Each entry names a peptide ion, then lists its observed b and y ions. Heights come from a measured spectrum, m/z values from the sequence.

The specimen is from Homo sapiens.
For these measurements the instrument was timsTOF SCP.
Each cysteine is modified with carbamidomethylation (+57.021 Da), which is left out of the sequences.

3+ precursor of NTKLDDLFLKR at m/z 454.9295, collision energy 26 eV
282.187   63 [y4^2+]
303.214   25 [y2]
338.729   100 [y5^2+]
344.169   62 [b6^2+]
396.242   66 [y6^2+]
416.298   75 [y3]
453.756   37 [y7^2+]
474.245   46 [b8^2+]
510.298   58 [y8^2+]
563.366   46 [y4]
572.304   11 [b5]
574.345   47 [y9^2+]
624.869   44 [y10^2+]
676.450   21 [y5]
687.331   50 [b6]
791.477   28 [y6]
800.415   12 [b7]
906.504   26 [y7]
1019.588   30 [y8]

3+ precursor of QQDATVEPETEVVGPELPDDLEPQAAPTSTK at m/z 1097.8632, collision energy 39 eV
450.743   53 [y9^2+]
515.264   35 [y10^2+]
533.293   85 [y5]
544.236   21 [b5]
604.330   81 [y6]
643.305   29 [b6]
675.367   26 [y7]
735.360   76 [y14^2+]
772.347   100 [b7]
791.902   26 [y15^2+]
856.423   34 [y16^2+]
900.479   26 [y9]
904.949   50 [y17^2+]
933.460   54 [y18^2+]
982.994   37 [y19^2+]
998.443   29 [b9]
1029.521   26 [y10]
1032.528   35 [y20^2+]
1099.490   16 [b10]
1142.605   12 [y11]
1147.573   35 [y22^2+]
1228.533   47 [b11]
1260.621   13 [y24^2+]
1327.601   7 [b12]
1426.670   10 [b13]
1469.712   15 [y14]
1483.691   17 [b14]

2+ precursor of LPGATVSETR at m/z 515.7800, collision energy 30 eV
405.209   61 [y3]
440.250   38 [b5]
492.241   96 [y4]
591.310   48 [y5]
692.357   100 [y6]
755.393   55 [b8]
763.394   51 [y7]
820.416   73 [y8]
856.441   23 [b9]
917.469   18 [y9]